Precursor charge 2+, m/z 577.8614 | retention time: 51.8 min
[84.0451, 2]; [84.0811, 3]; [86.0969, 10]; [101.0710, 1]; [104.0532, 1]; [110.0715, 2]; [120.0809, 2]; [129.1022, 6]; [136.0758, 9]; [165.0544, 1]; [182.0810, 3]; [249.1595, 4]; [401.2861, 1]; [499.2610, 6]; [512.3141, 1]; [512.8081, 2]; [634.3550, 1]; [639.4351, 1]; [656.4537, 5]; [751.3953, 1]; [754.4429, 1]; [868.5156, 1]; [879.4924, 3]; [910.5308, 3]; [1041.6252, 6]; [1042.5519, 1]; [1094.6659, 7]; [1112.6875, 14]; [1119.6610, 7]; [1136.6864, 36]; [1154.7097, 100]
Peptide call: RVQDVRRLL
Confidence in the match: very likely, 90%
Modified residues: none
Monoisotopic mass: 1153.7044 Da
Cleavages seen: 4 of 8
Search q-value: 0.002
Protein: Anaphase-promoting complex subunit 1 (ANAPC1, Q9H1A4)
Residues: 1033-1041
Fragment matches:
prec: 1154.7097
Imm-L/I: 86.0969
b4: 499.2610
y5: 656.4537
b7: 910.5308
Imm-Q-NH3: 84.0451
y3: 401.2861
b8²⁺: 512.3141
y5-NH3: 639.4351
Imm-Q: 101.0710

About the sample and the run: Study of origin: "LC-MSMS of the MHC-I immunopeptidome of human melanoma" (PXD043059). The biological material was derived from Homo sapiens. Experimental condition: extract: MHC class I immunoprecipitated peptides. Note that the peptides were measured with no protease digestion. Instrument used: orbitrap.